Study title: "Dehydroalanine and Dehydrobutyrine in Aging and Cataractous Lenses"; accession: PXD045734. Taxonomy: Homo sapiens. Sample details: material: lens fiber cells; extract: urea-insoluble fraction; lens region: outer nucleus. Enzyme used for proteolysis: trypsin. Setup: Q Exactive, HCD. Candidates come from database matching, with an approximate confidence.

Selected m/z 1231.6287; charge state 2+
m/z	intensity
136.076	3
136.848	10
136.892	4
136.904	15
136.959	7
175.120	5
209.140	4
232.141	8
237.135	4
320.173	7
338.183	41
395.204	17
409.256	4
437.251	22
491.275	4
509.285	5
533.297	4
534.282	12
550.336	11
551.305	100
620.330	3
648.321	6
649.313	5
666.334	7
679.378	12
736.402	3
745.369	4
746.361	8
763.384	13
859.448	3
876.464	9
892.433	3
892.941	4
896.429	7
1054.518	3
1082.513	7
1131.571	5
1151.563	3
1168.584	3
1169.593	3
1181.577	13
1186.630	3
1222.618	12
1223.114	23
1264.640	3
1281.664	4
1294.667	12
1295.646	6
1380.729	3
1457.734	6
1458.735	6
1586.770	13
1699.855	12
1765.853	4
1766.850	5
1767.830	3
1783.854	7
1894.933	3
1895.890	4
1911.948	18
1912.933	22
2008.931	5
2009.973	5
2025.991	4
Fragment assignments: 175.120 is y1 +R, 232.141 is y2 +G, 551.305 is y4 +YR, 666.334 is y5 +N(+0.98), 763.384 is y6 +P, 876.464 is y7 +L, 1168.584 is y9 +YE, 1281.664 is y10 +L, 1380.729 is y11 +V, 1783.854 is y14 +GC(+57.02)W, 892.433 is y14^2+, 2025.991 is y16 +LE, 1131.571 is y18^2+ +HV, 338.183 is b3 +SLH, 437.251 is b4 +V, 550.336 is b5 +L, 679.378 is b6 +E, 736.402 is b7 +G, 896.429 is b8 +C(+57.02), 1082.513 is b9 +W, 1181.577 is b10 +V, 1294.667 is b11 +L, 1457.734 is b12 +Y, 1586.770 is b13 +E, 1699.855 is b14 +L, 1911.948 is b16 +PN(+0.98), 533.297 is y4-H2O, 534.282 is y4-NH3, 649.313 is y5-NH3, 746.361 is y6-NH3, 859.448 is y7-NH3, 1151.563 is y9-NH3, 1264.640 is y10-NH3, 1765.853 is y14-H2O, 1766.850 is y14-NH3, 1895.890 is y15-NH3, 1054.518 is y17-NH3^2+, 320.173 is b3-H2O, 1894.933 is b16-NH3, 409.256 is a4, 1222.618 is precursor-H2O^2+, 1223.114 is precursor-NH3^2+, 209.140 is internal HV-CO, 237.135 is internal HV, 136.076 is Y immonium, 892.941 is y14^2+ 13C, 1169.593 is y9 13C, 1458.735 is b12 13C
Peptide candidates:
- SLHVLEGC(+57.02)WVLYELPN(+0.98)YRGR, very strong, 99%
Modifications: carbamidomethylation on C8 and deamidation on N16; Calculated monoisotopic mass: 2461.2213 Da; Precursor error: +8.8 ppm; Matched intensity: 80%; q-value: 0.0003; Protein: Gamma-crystallin C (CRYGC, P07315); Position in protein: 123-142; Order not shown by the fragments: S1-L2, Y17-R18